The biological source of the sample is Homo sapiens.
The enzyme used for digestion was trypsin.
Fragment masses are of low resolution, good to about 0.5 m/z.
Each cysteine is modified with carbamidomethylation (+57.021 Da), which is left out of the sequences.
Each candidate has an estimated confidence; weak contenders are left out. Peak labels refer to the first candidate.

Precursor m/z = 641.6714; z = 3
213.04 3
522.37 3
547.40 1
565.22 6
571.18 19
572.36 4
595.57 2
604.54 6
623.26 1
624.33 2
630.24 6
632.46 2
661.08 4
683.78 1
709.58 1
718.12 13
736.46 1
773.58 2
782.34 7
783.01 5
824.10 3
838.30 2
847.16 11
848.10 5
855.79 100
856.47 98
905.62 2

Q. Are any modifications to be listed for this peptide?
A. Yes, modified as follows: oxidation on M15.

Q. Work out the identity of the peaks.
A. 522.37 [y4+]; 604.54 [y10++]; 661.08 [y11++ +L]; 718.12 [y12++ +N]; 782.34 [y13++ +E]; 855.79 [y14++ +F]; 571.18 [y14+++]; 905.62 [y15++ +V]; 213.04 [b2+ +LV]; 847.16 [y14-H2O++]

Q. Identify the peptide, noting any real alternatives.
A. LVFENLNTDKLNSIM(ox)R (confidence 99%)

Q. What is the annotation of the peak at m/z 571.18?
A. m/z 571.18 represents y14+++, namely the last 14 residues (FENLNTDKLNSIMR), charge 3+.

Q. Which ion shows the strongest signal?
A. m/z 855.79 = y14++; the last 14 residues (FENLNTDKLNSIMR), charge 2+.